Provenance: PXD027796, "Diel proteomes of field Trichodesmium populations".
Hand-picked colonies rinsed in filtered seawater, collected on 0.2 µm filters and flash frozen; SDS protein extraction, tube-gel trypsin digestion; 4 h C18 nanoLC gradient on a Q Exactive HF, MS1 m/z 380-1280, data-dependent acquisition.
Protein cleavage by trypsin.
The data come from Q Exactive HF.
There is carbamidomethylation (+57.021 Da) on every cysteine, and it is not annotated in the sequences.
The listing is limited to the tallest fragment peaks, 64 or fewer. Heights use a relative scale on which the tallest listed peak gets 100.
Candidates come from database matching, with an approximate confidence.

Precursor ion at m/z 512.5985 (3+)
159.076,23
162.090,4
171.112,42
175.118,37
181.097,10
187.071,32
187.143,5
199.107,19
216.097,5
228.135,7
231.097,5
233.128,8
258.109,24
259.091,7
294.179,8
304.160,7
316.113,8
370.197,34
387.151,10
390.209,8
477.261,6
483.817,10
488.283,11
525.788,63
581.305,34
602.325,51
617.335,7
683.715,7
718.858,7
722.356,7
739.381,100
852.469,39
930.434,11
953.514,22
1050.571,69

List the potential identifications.
VAGEEPTIHNAIER
ID confidence: 0.99

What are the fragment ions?
int(GE-28) 159.076, b2 171.112, y1 175.118, int(PT-18) 181.097, int(GE) 187.071, int(PT) 199.107, b3 228.135, int(EE-28) 231.097, int(AGE) 258.109, int(EE) 259.091, y2 304.160, int(GEE) 316.113, y6^2 370.197, int(AGEE) 387.151, y8^2 477.261, y4 488.283, y9^2 525.788, y10-18^2 581.305, y5 602.325, y13^2 718.858, y6-17 722.356, y6 739.381, y7 852.469, y8 953.514, y9 1050.571

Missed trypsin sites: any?
Zero missed sites.

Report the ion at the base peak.
m/z: 739.381 | Ion: y6 | Description: the last 6 residues (HNAIER), charge 1+

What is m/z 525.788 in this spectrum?
m/z 525.788 is identified as y9^2, representing the last 9 residues (PTIHNAIER), charge 2+.